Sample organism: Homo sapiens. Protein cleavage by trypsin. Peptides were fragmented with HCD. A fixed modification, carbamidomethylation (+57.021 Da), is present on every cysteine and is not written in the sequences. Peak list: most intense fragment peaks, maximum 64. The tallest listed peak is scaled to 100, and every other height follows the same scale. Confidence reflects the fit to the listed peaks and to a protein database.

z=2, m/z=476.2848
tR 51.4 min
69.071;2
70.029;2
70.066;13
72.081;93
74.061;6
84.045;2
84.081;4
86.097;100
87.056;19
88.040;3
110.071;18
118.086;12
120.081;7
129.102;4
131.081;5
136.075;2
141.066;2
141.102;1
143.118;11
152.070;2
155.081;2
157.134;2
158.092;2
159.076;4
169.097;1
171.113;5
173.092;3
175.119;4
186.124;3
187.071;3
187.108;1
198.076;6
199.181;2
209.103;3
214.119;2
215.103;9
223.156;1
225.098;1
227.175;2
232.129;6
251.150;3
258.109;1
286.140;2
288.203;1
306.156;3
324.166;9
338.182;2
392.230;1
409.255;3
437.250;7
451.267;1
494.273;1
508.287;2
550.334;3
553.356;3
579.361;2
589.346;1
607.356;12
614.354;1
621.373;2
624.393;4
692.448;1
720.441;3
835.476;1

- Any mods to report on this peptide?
  Nope.

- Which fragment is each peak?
  m/z 72.081: immonium V
m/z 86.097: immonium L/I
m/z 87.056: immonium N
m/z 110.071: immonium H
m/z 118.086: y1+
m/z 143.118: int(LG-CO)
m/z 169.097: b2-H2O+
m/z 171.113: int(LG)
m/z 187.108: b2+
m/z 199.181: int(LL-CO)
m/z 214.119: y2-H2O+
m/z 215.103: y2-NH3+
m/z 223.156: int(HL-CO)
m/z 225.098: int(SH)
m/z 227.175: int(LL)
m/z 232.129: y2+
m/z 251.150: int(HL)
m/z 306.156: b3-H2O+
m/z 324.166: b3+
m/z 338.182: int(SHL)
m/z 409.255: a4+
m/z 437.250: b4+
m/z 451.267: int(SHLL)
m/z 550.334: b5+
m/z 579.361: a6+
m/z 589.346: b6-H2O+
m/z 607.356: b6+
m/z 692.448: a7+
m/z 720.441: b7+

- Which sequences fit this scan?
  VSHLLGINV
Assignment confidence: 99%

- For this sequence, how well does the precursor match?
  The mass error is +0.1 ppm, as the calculated m/z is 476.2847.